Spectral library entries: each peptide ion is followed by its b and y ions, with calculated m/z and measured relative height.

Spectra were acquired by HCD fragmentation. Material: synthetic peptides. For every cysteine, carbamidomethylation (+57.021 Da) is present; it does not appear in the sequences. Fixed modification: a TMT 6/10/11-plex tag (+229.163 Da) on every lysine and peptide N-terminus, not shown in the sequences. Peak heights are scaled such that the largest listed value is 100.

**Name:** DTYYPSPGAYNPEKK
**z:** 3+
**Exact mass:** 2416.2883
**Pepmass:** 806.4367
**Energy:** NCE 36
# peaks
345.197 / 27 b1
367.270 / 15 y2²⁺
376.276 / 23 y1
446.245 / 26 b2
480.318 / 51 y4²⁺
537.340 / 16 y5²⁺
609.308 / 65 b3
618.871 / 13 y6²⁺
654.390 / 6 y7²⁺
682.901 / 2 y8²⁺
731.427 / 58 y9²⁺
733.534 / 12 y2
772.371 / 100 b4
774.943 / 23 y10²⁺
823.469 / 43 y11²⁺
862.576 / 5 y3
869.424 / 6 b5
905.001 / 11 y12²⁺
956.456 / 41 b6
959.629 / 57 y4
986.533 / 3 y13²⁺
1021.517 / 4 b14²⁺
1037.057 / 5 y14²⁺
1073.672 / 20 y5
1110.531 / 8 b8
1181.568 / 12 b9
1236.735 / 11 y6
1307.772 / 7 y7
1344.631 / 5 b10
1364.794 / 6 y8
1458.674 / 10 b11
1461.847 / 8 y9
1548.879 / 3 y10
1645.931 / 6 y11
$$$$

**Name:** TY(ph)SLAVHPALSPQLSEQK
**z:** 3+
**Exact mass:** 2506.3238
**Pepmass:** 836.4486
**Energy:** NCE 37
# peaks
331.218 / 5 b1
376.276 / 70 y1
504.334 / 28 y2
529.806 / 11 y7²⁺
541.268 / 56 b7²⁺
589.794 / 16 b8²⁺
625.313 / 32 b9²⁺
633.377 / 18 y3
661.280 / 11 b3
681.855 / 5 b10²⁺
713.909 / 5 y11²⁺
720.409 / 37 y4
774.364 / 36 b4
833.493 / 28 y5
845.401 / 86 b5
944.469 / 100 b6
961.552 / 7 y6
1058.604 / 62 y7
1081.528 / 22 b7
1145.636 / 31 y8
1258.720 / 12 y9
1329.758 / 6 y10
1426.810 / 16 y11
$$$$

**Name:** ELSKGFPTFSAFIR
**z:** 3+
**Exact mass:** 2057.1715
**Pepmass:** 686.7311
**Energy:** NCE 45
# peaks
175.119 / 100 y1
288.203 / 10 y2
359.213 / 85 b1
435.271 / 8 y3
458.797 / 15 b4²⁺
472.297 / 31 b2
487.308 / 45 b5²⁺
506.309 / 12 y4
559.329 / 22 b3
560.842 / 69 b6²⁺
593.341 / 16 y5
609.368 / 7 b7²⁺
659.892 / 37 b8²⁺
733.426 / 10 b9²⁺
740.409 / 15 y6
750.432 / 3 y11²⁺
776.942 / 14 b10²⁺
793.948 / 2 y12²⁺
812.461 / 3 b11²⁺
841.457 / 13 y7
850.490 / 4 y13²⁺
916.587 / 4 b4
938.509 / 52 y8
942.537 / 2 b13²⁺
973.608 / 7 b5
1085.578 / 8 y9
1120.677 / 7 b6
1142.599 / 22 y10
$$$$

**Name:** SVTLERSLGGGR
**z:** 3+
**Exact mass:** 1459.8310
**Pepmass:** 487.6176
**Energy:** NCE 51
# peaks
175.119 / 74 y1
232.140 / 6 y2
289.162 / 13 y3
317.202 / 99 b1
346.183 / 63 y4
351.704 / 7 y7²⁺
416.271 / 99 b2
458.277 / 10 b6²⁺
459.267 / 31 y5
472.767 / 4 y9²⁺
517.318 / 100 b3
546.299 / 52 y6
630.402 / 23 b4
759.445 / 12 b5
$$$$

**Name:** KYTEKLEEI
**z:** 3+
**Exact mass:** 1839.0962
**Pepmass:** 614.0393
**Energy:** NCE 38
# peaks
132.102 / 27 y1
294.218 / 100 b1²⁺
375.749 / 50 b2²⁺
426.273 / 73 b3²⁺
490.794 / 95 b4²⁺
587.428 / 23 b1
669.423 / 59 b5²⁺
725.965 / 36 b6²⁺
790.487 / 41 b7²⁺
855.008 / 27 b8²⁺
860.529 / 55 y5
980.582 / 27 b4
989.572 / 27 y6
1090.619 / 27 y7
1253.683 / 45 y8
$$$$